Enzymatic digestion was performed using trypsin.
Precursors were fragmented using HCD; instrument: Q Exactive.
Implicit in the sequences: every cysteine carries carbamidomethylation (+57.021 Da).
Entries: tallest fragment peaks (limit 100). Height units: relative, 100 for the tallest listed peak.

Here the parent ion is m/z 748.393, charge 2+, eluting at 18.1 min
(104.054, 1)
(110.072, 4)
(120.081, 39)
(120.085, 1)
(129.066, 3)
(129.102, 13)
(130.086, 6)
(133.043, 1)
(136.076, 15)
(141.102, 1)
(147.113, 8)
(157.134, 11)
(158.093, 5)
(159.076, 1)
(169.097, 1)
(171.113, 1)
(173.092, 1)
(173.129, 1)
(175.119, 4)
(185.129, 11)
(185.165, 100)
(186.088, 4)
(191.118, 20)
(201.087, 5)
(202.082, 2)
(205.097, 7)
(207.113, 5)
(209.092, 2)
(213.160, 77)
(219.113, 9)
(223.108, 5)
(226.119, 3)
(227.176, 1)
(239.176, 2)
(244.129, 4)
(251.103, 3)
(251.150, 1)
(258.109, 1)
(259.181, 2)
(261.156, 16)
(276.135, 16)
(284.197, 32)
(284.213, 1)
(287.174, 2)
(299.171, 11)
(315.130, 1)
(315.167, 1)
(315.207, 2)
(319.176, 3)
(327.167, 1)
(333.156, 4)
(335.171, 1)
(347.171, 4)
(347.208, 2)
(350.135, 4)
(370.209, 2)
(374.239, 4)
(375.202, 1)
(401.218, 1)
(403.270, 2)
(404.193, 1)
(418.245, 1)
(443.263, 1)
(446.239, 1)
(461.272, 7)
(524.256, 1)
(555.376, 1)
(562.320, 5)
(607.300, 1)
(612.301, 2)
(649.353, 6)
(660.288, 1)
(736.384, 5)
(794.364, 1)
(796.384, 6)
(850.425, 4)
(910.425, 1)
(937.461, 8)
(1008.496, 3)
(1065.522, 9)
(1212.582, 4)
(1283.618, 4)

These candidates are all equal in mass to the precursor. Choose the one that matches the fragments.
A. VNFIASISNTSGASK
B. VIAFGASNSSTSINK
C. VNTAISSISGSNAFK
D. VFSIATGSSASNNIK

Option B. Matches among the b and y ions: 1 for A, 15 for B, 2 for C and 4 for D.

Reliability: 99%
Fragment matches: {"imm(F)": 120.08, "GA internal": 129.07, "y1-H2O": 129.10, "y1-NH3": 130.09, "y1": 147.11, "AS internal": 159.08, "a2": 185.17, "AF-CO internal": 191.12, "SN internal": 202.08, "FG internal": 205.10, "b2": 213.16, "AF internal": 219.11, "y2-NH3": 244.13, "y2": 261.16, "AFG internal": 276.14, "b3": 284.20, "SIN internal": 315.17, "AFGA internal": 347.17, "y3": 374.24, "y4-H2O": 443.26, "y4": 461.27, "y11-H2O(2+)": 524.26, "y5": 562.32, "y6": 649.35, "y7": 736.38, "y8": 850.43, "y9": 937.46, "y10": 1008.50, "y11": 1065.52, "y12": 1212.58, "y13": 1283.62}
Further peaks fit a co-eluting peptide: AINAFANPSTNSYK/2 at m/z 749.37, with b2 185.13, b3 299.17, b4 370.21, y5 612.30, y7 796.38, y8 910.43